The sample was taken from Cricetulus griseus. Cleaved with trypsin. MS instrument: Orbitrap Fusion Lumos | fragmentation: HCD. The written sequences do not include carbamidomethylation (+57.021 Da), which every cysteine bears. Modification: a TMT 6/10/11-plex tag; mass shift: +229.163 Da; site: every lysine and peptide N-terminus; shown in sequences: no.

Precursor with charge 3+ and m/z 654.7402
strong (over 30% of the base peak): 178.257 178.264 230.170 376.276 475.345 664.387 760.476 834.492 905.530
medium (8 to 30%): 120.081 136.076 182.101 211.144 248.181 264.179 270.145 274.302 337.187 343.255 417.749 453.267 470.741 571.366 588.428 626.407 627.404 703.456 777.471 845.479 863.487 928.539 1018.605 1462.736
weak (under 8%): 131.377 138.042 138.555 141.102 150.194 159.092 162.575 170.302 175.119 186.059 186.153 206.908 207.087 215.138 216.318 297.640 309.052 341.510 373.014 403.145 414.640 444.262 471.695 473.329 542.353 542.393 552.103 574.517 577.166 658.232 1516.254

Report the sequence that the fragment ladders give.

With m/z 654.7402 and charge 3+, the precursor has a neutral mass of 1961.199 Da.

For the y series, read from the C-terminus and start from water plus a proton (19.018):
y1 376.276: +357.258 = K(+229.16)
y2 475.345: +99.069 = V
y3 588.428: +113.083 = L/I
y4 703.456: +115.028 = D
y5 760.476: +57.020 = G
From the final y ion to the full peptide (MH+): 1201.73 = an unresolved gap

Reading from the N-terminal end, the b series starts at a proton (1.007):
b1 343.255: +342.248 = L/I with the terminal +229.16
b(n) 664.387: +321.132 = an unresolved gap
b(n) 777.471: +113.084 = L/I
b(n) 834.492: +57.021 = G
b(n) 905.530: +71.038 = A
b(n) 1018.605: +113.075 = L/I

Given the precursor mass, the b ion at 1018.605 and the y ion at 760.476 break bonds that are 184.13 apart: a gap (could be A + L/I, in either order)

Partial sequence: L[321.132 Da]LGAL[184.13 Da]GDLVK. Any L could be I.

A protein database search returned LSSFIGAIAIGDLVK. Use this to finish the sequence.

The gap of 321.132 is SSF, calculated 321.132.
The gap of 184.13 is AI, calculated 184.121.
The whole peptide comes to 1961.197 Da, against 1961.199 measured.

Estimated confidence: 99%
Annotated peaks: 905.530 b7 | 230.170 tag ion | 376.276 y1 | 475.345 y2 | 834.492 b6 | 664.387 b4 | 760.476 y5 | 120.081 imm(F) | 588.428 y3 | 343.255 b1 | 703.456 y4 | 777.471 b5 | 1018.605 b8